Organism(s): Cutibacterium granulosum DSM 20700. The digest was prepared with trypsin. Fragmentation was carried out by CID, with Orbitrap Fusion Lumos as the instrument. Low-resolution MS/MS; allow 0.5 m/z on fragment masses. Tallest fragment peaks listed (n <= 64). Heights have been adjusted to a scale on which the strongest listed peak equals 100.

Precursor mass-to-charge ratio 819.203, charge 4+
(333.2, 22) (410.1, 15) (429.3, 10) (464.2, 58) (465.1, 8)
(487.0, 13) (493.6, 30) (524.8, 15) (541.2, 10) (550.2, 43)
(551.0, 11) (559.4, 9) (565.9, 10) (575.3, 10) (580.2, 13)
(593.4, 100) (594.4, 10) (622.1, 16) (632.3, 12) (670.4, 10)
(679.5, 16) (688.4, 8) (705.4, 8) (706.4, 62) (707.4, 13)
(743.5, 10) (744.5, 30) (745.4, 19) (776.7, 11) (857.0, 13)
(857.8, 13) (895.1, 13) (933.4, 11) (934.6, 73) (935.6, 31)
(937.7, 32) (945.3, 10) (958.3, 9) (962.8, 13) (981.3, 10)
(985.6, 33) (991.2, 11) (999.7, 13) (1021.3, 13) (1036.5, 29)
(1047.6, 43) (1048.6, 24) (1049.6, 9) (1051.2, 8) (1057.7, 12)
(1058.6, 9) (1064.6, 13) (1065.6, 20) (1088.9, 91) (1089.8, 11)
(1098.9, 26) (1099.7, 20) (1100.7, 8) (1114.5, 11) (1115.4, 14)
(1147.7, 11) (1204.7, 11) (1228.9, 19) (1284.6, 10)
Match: LHAIPVLLQLPVGAEDKFEGVIDLIEMN(+0.98)AK (0.85)
Modifications: deamidation on N28; Monoisotopic mass: 3272.7730 Da; Matched intensity: 65%; Neutral mass: 3272.783 Da; Residues the ladder does not order: L1-L7, P11-E15, D16-E19, D23-L24, N28-K30
Annotated peaks: {"333.2": "y(3)", "464.2": "y(4)", "593.4": "y(5)", "706.4": "y(6)", "934.6": "y(8)", "1047.6": "y(9)", "1088.9": "y(20)^2", "744.5": "b(7)", "429.3": "b(8)^2", "985.6": "b(9)", "493.6": "b(9)^2", "1098.9": "b(10)", "550.2": "b(10)^2", "776.7": "b(15)^2", "1036.5": "b(19)^2", "1064.6": "b(20)^2", "1114.5": "b(21)^2", "937.7": "b(26)^3", "962.8": "b(18)-H2O^2", "575.3": "y(5)-H2O or y(15)^3", "465.1": "y(4) 13C", "594.4": "y(5) 13C", "707.4": "y(6) 13C", "745.4": "b(7) 13C", "935.6": "y(8) 13C", "1048.6": "y(9) 13C"}